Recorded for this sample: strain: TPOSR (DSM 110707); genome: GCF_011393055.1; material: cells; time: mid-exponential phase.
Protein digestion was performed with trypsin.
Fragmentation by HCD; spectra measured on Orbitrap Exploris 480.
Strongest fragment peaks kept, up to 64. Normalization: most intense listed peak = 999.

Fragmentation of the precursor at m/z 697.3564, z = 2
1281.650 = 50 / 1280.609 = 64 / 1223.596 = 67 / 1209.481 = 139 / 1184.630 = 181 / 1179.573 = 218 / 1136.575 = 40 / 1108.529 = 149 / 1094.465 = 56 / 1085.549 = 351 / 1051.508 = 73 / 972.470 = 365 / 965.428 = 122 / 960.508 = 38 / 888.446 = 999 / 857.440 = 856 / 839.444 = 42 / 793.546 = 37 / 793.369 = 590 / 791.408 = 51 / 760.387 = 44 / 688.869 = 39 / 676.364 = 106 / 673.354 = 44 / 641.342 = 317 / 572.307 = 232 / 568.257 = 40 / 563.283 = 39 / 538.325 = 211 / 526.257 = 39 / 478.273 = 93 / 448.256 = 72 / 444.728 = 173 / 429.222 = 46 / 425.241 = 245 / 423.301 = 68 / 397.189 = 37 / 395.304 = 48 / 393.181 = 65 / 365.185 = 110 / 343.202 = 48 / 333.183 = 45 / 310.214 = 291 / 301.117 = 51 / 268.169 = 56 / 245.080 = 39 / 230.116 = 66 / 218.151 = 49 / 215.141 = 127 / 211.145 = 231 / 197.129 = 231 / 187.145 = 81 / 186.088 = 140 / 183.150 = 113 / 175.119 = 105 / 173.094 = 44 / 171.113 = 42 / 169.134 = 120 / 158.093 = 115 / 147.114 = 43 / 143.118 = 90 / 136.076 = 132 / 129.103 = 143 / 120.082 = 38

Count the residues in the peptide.
13 residues long.

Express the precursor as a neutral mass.
By the relation M = (m/z − 1.00728) × 2, M is 1392.698 Da.

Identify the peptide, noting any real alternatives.
ITAGYPDLDTTAR, confident

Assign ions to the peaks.
136.076 = immonium Y | 158.093 = y1-NH3 | 175.119 = y1 | 187.145 = a2 | 197.129 = b2-H2O | 215.141 = b2 | 230.116 = TAG internal | 268.169 = b3-H2O | 343.202 = b4 | 393.181 = TAGY internal | 444.728 = y8(2+) | 448.256 = y4 | 526.257 = y9(2+) | 563.283 = y5 | 676.364 = y6 | 888.446 = y8 | 1051.508 = y9 | 1108.529 = y10 | 1179.573 = y11 | 1280.609 = y12